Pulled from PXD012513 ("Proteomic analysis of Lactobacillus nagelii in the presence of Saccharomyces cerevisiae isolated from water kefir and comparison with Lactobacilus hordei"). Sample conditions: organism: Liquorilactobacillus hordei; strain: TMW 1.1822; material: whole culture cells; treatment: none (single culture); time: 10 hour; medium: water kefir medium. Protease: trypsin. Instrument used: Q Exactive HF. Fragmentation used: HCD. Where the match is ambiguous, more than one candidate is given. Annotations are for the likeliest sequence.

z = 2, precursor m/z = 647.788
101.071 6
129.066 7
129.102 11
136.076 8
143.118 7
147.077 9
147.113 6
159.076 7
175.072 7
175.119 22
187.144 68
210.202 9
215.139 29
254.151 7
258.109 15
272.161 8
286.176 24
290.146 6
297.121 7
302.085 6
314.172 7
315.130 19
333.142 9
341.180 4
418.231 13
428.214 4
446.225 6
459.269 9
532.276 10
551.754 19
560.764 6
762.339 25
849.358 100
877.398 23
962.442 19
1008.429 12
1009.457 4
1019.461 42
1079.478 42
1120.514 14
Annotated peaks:
175.119,y1+
290.146,y2+
532.276,y4+
762.339,y6+
849.358,y7+
962.442,y8+
1019.461,y9+
1120.514,y10+
560.764,y10++
175.072,b2+
333.142,b4+
446.225,b5+
551.754,y10-H2O++
258.109,b3-H2O+
315.130,b4-H2O+
428.214,b5-H2O+
147.077,a2+
418.231,a5+
159.076,internal TG
254.151,internal TGL-H2O
272.161,internal TGL
First choice: SSTGLSDDEIDR - 0.99
Modified residues: none; Formula: C50H83N15O25; Theoretical neutral mass: 1293.5685 Da; Bonds covered: 8 of 11; Source protein: Chaperone protein DnaK (dnaK, A0A3Q8CM07); Position in protein: 474-485; Protein's organism: Liquorilactobacillus hordei; Observed mass: 1293.561 Da; Stretches of unproven order: E9-I10